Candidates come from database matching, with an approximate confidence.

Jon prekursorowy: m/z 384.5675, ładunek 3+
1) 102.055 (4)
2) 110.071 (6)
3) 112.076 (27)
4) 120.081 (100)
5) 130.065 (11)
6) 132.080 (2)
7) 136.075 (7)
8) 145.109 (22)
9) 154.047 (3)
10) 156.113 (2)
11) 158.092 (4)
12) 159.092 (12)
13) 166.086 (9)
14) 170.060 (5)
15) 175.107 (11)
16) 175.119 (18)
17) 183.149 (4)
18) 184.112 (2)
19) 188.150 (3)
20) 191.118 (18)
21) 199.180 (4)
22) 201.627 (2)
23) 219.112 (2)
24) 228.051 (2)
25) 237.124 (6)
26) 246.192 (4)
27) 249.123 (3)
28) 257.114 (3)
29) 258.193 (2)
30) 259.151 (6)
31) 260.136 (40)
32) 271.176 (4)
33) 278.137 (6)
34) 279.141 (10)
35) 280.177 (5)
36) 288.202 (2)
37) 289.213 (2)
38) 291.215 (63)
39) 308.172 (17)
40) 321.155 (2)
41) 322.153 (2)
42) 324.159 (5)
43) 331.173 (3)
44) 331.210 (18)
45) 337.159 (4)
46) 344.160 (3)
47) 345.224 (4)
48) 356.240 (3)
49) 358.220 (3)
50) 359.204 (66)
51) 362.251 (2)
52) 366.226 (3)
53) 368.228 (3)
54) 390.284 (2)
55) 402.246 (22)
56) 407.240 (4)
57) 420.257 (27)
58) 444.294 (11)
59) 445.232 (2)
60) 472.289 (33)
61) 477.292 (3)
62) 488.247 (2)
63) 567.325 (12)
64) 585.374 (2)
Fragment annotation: 291.215 -> y1 +K(itraq4); 420.257 -> y2 +E; 567.325 -> y3 +F; 260.136 -> b1 +(itraq4)-D; 359.204 -> b2 +V; 472.289 -> b3 +I; 585.374 -> b4 +L; 402.246 -> y2-H2O; 201.627 -> y2-H2O^2; 331.210 -> a2; 444.294 -> a3; 102.055 -> E immonium; 120.081 -> F immonium; 145.109 -> tag ion
Possible peptides:
1. (itraq4)-DVILFEK(itraq4), high, 98%
Share of listed intensity explained: 61% | Protein match: Plasminogen (Plg, P20918) | Location: 90-96 | Organism: Mus musculus | Observed mass: 1150.681 Da | Order not shown by the fragments: none

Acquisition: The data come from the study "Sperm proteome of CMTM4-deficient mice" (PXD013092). The sample was obtained from Mus musculus. Recorded for this sample: material: sperm; itraq mix: Cmtm4 knockout and wild type. The digesting enzyme was trypsin. Acquisition instrument: Q Exactive.